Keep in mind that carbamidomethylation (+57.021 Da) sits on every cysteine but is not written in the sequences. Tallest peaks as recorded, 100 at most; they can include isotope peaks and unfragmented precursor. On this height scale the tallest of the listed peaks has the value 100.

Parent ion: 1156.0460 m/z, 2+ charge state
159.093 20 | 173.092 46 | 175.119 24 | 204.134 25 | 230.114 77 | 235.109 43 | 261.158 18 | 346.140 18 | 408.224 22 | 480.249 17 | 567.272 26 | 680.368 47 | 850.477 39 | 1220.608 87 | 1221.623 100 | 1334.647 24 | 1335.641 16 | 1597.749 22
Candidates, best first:
#1 TAGIDWADFNPSADGILSFEGK 0.90
Modified residues: none | Chemical formula: C104H151N25O35 | Calculated monoisotopic mass: 2310.0804 Da | Error: -1.3 ppm | Order taken from the database: T1-A2, I4-F9, P11-D14, G15-I16, F19-E20, G21-K22
Peak annotations: y12 at 1220.61, b3 at 230.11, y6 at 680.37, b2 at 173.09, SF internal at 235.11, y8 at 850.48, y5 at 567.27, y2 at 204.13, y13 at 1334.65, immonium W at 159.09, y4 at 480.25, y13 13C at 1335.64

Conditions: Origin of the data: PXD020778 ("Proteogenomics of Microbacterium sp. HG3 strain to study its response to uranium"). The sample was sourced from Microbacterium sp. Recorded for this sample: strain: HG3. The digesting enzyme was trypsin. Instrument used: Q Exactive HF.